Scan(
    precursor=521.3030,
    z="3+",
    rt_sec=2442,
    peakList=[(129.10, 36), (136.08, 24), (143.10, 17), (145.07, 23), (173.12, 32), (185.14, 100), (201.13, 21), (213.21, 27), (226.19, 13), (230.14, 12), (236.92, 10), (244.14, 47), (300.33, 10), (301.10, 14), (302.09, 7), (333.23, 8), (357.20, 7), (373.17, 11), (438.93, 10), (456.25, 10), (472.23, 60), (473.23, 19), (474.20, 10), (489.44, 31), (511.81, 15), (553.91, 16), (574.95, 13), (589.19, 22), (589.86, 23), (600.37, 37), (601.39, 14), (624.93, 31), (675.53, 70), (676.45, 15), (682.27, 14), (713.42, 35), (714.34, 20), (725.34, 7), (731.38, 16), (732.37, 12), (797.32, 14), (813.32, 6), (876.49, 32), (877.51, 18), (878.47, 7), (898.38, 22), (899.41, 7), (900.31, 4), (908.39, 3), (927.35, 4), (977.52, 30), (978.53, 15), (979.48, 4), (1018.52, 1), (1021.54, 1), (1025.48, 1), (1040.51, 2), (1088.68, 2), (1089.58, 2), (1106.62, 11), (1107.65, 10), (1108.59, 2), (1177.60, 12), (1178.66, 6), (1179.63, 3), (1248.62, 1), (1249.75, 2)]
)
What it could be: {"LVTAAETYIKPISR": 0.99}
Modified residues: none; Chemical formula: C71H120N18O21; Explained intensity: 62%; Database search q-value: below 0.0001; Order not fixed by the main ion series: P11-R14
Peaks accounted for: 136.08 = imm. Y, 185.14 = a2, 213.21 = b2, 244.14 = y2-H2O, 438.93 = y7^2, 456.25 = b5, 472.23 = y4, 473.23 = y4 13C, 489.44 = y8^2, 553.91 = y9^2, 589.19 = y10^2, 600.37 = y5, 601.39 = y5 13C, 624.93 = y11^2, 675.53 = y12^2, 713.42 = y6, 714.34 = y6 13C, 725.34 = y13^2, 876.49 = y7, 877.51 = y7 13C, 977.52 = y8, 978.53 = y8 13C, 1106.62 = y9, 1177.60 = y10, 1178.66 = y10 13C, 1248.62 = y11

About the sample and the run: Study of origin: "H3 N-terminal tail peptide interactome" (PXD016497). The sample comes from Xenopus laevis. Sample details: material: egg extract; extract: biotinylated H3.3 N-terminal tail peptide pull-down, streptavidin beads. Enzymatic digestion was performed using trypsin. How were the spectra acquired? On Orbitrap Fusion, using HCD. Low-resolution MS/MS; allow 0.5 m/z on fragment masses.